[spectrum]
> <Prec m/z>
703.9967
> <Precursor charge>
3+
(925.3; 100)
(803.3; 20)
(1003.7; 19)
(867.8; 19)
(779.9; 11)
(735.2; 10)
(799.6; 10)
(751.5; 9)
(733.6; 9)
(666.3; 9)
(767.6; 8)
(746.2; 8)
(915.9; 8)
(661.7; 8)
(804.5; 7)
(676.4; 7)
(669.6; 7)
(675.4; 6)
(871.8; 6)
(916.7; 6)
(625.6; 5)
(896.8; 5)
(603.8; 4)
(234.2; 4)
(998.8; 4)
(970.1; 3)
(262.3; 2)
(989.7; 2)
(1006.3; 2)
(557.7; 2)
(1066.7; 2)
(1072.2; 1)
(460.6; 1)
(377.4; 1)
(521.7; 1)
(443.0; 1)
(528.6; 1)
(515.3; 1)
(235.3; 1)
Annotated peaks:
mz,ion
603.8,y9^2
661.7,y10^2
767.6,y12^2
803.3,y13^2
867.8,y14^2
925.3,y15^2
998.8,y16^2
666.3,y16^3
262.3,b2
915.9,y15-18^2
989.7,y16-18^2
234.2,a2
Proposed sequence: NFDEALVDYFSEEFRTK
ID confidence: secure, 99%
Modified residues: none; Precursor mass error: -0.4 ppm; Backbone bonds with an ion: 7 of 16; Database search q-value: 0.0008; Measured neutral mass: 2108.968 Da

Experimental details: Sampled organism(s): Gallus gallus. Proteins were proteolysed with trypsin. MS used: LTQ Orbitrap Velos. MS2 resolution: low (0.5 m/z tolerance).